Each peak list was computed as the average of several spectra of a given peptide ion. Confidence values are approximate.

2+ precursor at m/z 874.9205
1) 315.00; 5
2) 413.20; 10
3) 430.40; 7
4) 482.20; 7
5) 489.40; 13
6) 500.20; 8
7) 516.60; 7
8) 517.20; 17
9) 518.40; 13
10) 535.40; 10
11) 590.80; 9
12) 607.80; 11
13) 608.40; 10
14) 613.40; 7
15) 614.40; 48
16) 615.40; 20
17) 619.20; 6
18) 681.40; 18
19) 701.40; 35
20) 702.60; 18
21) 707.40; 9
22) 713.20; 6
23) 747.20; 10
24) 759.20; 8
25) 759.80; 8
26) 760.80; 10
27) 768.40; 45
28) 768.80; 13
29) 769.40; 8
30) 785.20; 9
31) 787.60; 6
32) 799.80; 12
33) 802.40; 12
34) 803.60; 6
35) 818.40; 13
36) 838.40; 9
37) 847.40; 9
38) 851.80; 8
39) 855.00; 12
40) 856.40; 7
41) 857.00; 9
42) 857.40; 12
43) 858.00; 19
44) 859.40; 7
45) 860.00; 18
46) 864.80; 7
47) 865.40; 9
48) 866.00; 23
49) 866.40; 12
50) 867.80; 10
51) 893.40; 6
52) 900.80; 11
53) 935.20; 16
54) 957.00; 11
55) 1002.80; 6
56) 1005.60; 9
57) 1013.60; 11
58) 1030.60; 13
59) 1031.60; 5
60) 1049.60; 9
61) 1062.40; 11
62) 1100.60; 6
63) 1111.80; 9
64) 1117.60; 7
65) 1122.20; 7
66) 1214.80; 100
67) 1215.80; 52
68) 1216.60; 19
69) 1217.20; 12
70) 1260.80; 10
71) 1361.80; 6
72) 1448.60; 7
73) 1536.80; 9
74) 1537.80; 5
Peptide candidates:
- NVSSFPDEATSPLQEK | 99%
Mods: none; Share of listed intensity explained: 48%; Order not fixed by the main ion series: N1-V2, E8-A9, P12-K16
Peaks accounted for: 1214.80: y11 | 1215.80: y11 iso1 | 614.40: y5 | 768.40: y14^2 | 701.40: y6 | 866.00: parent-H2O^2 | 615.40: y5 iso1 | 702.60: y6 iso1 | 681.40: y12^2 | 517.20: b5-H2O or y4 | 802.40: y7 | 607.80: y11^2 | 535.40: b5 | 747.20: b7 | 500.20: y4-NH3 | 859.40: b8-NH3 | 1117.60: y10 | 1448.60: y13 | 856.40: y8-NH3 | 1100.60: y10-NH3 | 1361.80: y12 | 803.60: y7 iso1

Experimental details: Sample organism: Danio rerio. Frag. method: CID. Expect fragment mass errors of up to 0.5 m/z.